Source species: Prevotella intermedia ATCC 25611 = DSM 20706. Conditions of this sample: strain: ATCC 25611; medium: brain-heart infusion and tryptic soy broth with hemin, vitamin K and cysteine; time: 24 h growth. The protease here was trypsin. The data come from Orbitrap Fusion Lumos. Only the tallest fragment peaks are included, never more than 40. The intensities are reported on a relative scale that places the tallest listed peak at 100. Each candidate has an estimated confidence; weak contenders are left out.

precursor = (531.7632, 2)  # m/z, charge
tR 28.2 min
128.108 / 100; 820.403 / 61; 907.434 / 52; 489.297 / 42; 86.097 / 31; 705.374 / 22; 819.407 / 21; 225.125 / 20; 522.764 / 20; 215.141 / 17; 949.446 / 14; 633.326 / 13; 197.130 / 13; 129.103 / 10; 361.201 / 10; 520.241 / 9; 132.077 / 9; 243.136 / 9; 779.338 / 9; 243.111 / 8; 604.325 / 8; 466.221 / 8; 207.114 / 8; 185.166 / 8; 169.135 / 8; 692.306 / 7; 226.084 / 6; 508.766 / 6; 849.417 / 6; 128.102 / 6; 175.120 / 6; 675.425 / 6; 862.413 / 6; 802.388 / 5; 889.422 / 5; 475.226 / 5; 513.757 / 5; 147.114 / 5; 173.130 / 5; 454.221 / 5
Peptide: (+42.01)-ISDTDWRK (confidence 70%)
Precursor neutral mass: 1061.512 Da
Fragment matches: 128.108 [a1] | 820.403 [y6] | 907.434 [y7] | 489.297 [y3] | 86.097 [immonium L/I] | 705.374 [y5] | 225.125 [b2-18] | 522.764 [precursor-18^2] | 215.141 [a2] | 129.103 [y1-18] | 243.136 [b2] | 604.325 [y4] | 802.388 [y6-18] | 889.422 [y7-18] | 147.114 [y1] | 454.221 [y7^2]